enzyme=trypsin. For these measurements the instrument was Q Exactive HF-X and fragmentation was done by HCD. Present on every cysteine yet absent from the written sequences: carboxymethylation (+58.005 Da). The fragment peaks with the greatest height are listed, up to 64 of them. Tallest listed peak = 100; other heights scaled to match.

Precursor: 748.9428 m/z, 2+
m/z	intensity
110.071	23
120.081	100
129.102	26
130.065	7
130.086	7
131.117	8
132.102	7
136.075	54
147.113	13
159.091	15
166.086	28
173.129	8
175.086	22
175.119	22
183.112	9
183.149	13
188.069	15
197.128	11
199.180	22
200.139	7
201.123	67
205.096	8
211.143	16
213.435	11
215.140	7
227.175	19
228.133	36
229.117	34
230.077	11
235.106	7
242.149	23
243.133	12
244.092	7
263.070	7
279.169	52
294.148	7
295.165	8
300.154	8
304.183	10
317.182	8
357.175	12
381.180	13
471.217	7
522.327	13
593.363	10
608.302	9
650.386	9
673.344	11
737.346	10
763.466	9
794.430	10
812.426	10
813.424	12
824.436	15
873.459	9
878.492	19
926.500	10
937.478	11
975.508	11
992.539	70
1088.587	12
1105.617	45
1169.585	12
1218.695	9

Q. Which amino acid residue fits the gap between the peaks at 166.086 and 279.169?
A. The peaks are 113.083 apart, matching leucine or isoleucine (L/I) with residue mass 113.084.

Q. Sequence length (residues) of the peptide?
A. It contains 14 residues.

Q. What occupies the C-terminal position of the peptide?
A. Phenylalanine, F.

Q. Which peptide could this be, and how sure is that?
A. LPTPIAGLDNIILF
Certainty: firm

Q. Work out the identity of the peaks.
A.
120.08 imm(F)
166.09 y1+
183.15 a2+
211.14 b2+
242.15 int IAG
279.17 y2+
357.18 int AGLD
522.33 b5+
593.36 b6+
650.39 b7+
763.47 b8+
878.49 b9+
975.51 b10-NH3+
992.54 b10+
1088.59 b11-NH3+
1105.62 b11+
1218.70 b12+

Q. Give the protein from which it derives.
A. LIM and calponin homology domains 1 (LIMCH1, F7HP10, Callithrix jacchus), residues 72 to 85.